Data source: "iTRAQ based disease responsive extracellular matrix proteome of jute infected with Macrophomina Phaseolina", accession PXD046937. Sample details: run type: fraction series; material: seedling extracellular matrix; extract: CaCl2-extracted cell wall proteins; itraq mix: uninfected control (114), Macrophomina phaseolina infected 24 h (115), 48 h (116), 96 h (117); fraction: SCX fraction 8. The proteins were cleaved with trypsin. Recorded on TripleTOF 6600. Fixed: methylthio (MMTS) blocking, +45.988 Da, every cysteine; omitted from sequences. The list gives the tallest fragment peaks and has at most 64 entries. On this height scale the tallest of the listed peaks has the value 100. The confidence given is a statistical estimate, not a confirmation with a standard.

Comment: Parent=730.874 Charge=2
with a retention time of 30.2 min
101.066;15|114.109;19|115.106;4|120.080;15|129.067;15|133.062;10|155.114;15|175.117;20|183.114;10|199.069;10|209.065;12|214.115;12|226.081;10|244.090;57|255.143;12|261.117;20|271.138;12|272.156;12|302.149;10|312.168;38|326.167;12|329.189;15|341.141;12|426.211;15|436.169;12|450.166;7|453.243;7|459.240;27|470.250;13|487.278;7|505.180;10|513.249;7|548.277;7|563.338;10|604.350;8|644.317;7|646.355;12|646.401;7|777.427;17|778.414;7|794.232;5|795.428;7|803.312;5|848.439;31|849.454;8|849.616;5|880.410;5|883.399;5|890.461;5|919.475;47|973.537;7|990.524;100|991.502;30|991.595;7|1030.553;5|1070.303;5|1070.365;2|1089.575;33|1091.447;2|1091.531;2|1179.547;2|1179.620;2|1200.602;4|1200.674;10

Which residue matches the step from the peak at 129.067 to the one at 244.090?
With a residue mass of 115.027, aspartate (D) matches the gap of 115.023.

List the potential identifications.
GADQVAAAMGIFGPR
Match confidence: almost certain

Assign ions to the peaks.
y1 175.117
y3 329.189
y6 646.355
y8 848.439
y9 919.475
y10 990.524
y11 1089.575
b2 129.067
b3 244.090
y2-NH3 255.143
y3-NH3 312.168
y4-NH3 459.240
y12-NH3 1200.602
b3-H2O 226.081
a2 101.066
int. AAA 214.115
int. MGI 302.149
imm F 120.080
y8 isotope 849.454